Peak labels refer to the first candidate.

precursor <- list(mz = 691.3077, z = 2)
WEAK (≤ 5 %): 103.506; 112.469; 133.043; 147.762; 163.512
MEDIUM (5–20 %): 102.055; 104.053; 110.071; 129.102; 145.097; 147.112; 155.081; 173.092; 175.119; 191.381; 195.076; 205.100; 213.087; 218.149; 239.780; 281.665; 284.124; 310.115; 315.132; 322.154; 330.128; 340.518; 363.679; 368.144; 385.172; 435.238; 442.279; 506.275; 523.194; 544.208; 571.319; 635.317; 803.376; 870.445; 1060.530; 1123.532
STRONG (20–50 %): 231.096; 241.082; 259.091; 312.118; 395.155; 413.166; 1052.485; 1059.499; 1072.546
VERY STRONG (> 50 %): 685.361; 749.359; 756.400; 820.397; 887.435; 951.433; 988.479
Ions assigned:
* 175.119 = y1
* 322.154 = y2
* 435.238 = y3
* 506.275 = y4
* 635.317 = y5
* 749.359 = y6
* 820.397 = y7
* 951.433 = y8
* 1052.485 = y9
* 259.091 = b2
* 330.128 = b3
* 442.279 = y4-CH4SO
* 571.319 = y5-CH4SO
* 685.361 = y6-CH4SO
* 756.400 = y7-CH4SO
* 803.376 = y7-NH3
* 887.435 = y8-CH4SO
* 241.082 = b2-H2O
* 312.118 = b3-H2O
* 413.166 = b4-H2O
* 544.208 = b5-H2O
* 102.055 = a1
* 231.096 = a2
* 145.097 = internal-AT-CO
* 155.081 = internal-AT-H2O
* 173.092 = internal-AT
* 315.132 = internal-ANE
* 104.053 = imm. M
First choice: EEATMANEALM(ox)R, high, 99%
Elemental formula: C54H92N16O22S2
Calculated mass: 1380.6014 Da
Mass error: -0.4 ppm
Matched intensity: 70%
Bond coverage: 10 of 11
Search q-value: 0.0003

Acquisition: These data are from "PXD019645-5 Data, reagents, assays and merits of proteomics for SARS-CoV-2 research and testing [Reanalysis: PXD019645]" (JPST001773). enzyme=trypsin. Mass spectrometer: Orbitrap Fusion Lumos.